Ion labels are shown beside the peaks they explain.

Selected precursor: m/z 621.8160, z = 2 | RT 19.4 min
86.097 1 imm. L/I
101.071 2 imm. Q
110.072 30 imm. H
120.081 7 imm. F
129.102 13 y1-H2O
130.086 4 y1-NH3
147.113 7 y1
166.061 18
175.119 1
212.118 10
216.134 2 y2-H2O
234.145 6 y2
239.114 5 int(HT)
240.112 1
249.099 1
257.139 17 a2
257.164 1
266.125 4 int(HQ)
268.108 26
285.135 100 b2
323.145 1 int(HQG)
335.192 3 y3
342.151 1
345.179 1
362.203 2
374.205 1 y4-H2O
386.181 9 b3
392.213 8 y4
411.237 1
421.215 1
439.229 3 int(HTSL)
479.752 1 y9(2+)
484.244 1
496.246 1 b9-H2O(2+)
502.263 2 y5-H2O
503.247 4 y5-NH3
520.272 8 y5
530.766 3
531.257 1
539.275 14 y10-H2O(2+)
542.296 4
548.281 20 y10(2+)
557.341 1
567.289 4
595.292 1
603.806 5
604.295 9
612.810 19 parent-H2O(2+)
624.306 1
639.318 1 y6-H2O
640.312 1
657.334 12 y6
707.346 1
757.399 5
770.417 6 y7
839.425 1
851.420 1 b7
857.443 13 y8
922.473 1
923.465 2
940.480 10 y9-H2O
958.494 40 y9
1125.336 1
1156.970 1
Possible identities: {"FHTSLHQGTSK": "99%"}
Modified residues: none
Bonds covered: 10 of 10
Protein match: Dematin (DMTN, Q08495)
Protein positions: 276-286
Measured neutral mass: 1241.617 Da

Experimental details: The specimen is from Homo sapiens. Recorded for this sample: material: peripheral blood mononuclear cell nuclear extract; treatment: none (nuclear proteome); extract: nuclear extract, FASP digest; method: label-free, SAX fractionation; fraction: SAX pH 11. Fragmentation by HCD.